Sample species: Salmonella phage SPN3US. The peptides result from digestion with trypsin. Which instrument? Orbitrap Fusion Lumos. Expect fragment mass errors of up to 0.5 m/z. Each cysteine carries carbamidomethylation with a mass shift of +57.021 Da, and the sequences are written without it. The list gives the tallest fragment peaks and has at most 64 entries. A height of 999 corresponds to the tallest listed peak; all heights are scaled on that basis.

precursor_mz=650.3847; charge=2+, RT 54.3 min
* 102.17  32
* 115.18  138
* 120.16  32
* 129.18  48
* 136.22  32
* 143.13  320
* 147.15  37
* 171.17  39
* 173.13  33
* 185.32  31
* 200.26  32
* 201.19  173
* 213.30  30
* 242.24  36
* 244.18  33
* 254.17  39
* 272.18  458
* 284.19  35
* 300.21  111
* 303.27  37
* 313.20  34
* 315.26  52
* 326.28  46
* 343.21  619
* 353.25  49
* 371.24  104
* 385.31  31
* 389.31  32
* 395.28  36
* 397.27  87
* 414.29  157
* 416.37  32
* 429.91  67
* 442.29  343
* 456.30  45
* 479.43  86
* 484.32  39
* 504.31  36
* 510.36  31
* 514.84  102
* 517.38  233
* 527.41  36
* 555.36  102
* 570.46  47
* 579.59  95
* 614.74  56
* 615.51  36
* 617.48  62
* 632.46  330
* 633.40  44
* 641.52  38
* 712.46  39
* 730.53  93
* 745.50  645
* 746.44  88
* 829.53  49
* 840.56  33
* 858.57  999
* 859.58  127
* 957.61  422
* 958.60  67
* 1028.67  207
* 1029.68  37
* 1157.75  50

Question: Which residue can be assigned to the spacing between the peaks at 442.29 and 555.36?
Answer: Here the gap is 113.07, a match for leucine or isoleucine (L/I) with its residue mass of 113.08.

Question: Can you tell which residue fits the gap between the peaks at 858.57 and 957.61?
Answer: The residue matching the gap of 99.04 is valine (V), residue mass 99.07.

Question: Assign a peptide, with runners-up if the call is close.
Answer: AAEAVIIDTIRK [99%]

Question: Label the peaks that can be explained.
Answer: 115.18 = a2, 129.18 = y1-H2O, 143.13 = b2, 147.15 = y1, 244.18 = a3, 254.17 = b3-H2O, 272.18 = b3, 303.27 = y2, 315.26 = a4, 343.21 = b4, 414.29 = a5, 416.37 = y3, 429.91 = y7^2, 442.29 = b5, 479.43 = y8^2, 514.84 = y9^2, 517.38 = y4, 527.41 = a6, 555.36 = b6, 579.59 = y10^2, 632.46 = y5, 633.40 = y5 M+1, 641.52 = precursor-H2O^2, 745.50 = y6, 746.44 = y6 M+1, 840.56 = y7-H2O, 858.57 = y7, 859.58 = y7 M+1, 957.61 = y8, 958.60 = y8 M+1, 1028.67 = y9, 1029.68 = y9 M+1, 1157.75 = y10

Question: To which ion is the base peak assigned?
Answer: m/z 858.57 is due to y7, that is, the last 7 residues (IIDTIRK), charge 1+.

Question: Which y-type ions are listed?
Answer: y1, y2, y3, y4, y5, y6, y7, y8, y9 and y10.

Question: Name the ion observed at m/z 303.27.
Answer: The peak at m/z 303.27 belongs to y2, i.e. the last 2 residues (RK), charge 1+.

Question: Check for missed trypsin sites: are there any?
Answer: Yes, 1; the enzyme did not cut after R11.